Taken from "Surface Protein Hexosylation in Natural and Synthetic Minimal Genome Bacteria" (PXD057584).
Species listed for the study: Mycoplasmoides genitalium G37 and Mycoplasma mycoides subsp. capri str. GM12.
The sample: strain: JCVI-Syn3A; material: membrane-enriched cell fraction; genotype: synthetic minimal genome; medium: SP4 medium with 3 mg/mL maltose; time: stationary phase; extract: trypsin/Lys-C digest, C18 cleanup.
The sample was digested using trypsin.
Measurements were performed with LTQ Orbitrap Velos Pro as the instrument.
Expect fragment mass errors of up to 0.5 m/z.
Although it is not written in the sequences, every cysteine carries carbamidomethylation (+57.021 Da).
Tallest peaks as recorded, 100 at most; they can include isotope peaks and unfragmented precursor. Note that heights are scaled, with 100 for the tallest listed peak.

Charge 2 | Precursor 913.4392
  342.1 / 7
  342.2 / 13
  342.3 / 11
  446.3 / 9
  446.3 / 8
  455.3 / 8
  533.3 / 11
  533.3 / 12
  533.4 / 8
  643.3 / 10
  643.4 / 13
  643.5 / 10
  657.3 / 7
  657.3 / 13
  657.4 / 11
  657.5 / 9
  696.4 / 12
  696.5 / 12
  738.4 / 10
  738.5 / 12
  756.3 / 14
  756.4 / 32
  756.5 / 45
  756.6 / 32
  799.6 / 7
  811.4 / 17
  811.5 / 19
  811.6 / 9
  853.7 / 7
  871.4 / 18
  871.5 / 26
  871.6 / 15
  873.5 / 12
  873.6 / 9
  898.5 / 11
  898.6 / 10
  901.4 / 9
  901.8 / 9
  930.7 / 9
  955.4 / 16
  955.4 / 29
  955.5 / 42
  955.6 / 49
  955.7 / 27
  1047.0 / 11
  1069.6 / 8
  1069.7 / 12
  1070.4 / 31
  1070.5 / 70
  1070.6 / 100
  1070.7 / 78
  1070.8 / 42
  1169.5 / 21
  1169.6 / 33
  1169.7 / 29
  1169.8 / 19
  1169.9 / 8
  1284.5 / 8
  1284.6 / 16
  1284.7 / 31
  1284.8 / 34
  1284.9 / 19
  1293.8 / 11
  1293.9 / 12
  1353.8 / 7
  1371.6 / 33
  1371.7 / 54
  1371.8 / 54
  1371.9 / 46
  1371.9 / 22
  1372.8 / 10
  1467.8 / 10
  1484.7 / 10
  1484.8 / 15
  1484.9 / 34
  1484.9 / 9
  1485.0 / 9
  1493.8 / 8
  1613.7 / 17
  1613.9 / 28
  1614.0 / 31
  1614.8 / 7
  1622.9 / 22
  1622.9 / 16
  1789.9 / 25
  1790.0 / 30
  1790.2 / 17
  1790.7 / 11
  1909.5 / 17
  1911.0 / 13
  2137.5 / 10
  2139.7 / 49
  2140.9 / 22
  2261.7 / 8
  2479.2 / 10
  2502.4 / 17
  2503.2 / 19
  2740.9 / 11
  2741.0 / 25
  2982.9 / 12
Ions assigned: y4 at 446.3 | y5 at 533.3 | y6 at 696.4 | y7 at 811.5 | y8 at 898.5 | y9 at 955.6 | y10 at 1070.6 | y11 at 1169.6 | y12 at 1284.8 | y13 at 1371.7 | y14 at 1484.9 | y15 at 1614.0 | b3 at 342.2 | b4 at 455.3 | b6 at 657.3 | b7 at 756.5 | b8 at 871.5 | b12 at 1293.9 | b14 at 1493.8 | b15 at 1622.9 | y13-H2O at 1353.8 | y14-NH3 at 1467.8 | b7-H2O at 738.5 | b8-H2O at 853.7
Likeliest peptide: VIEISDVN(deam)GSDYSLEGK, fairly confident, 90%
Modified residues: deamidation on N8 | Monoisotopic mass: 1824.8629 Da | Matched intensity: 29% | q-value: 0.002 | Precursor neutral mass: 1824.864 Da | Order not fixed by the main ion series: V1-I2, G16-K17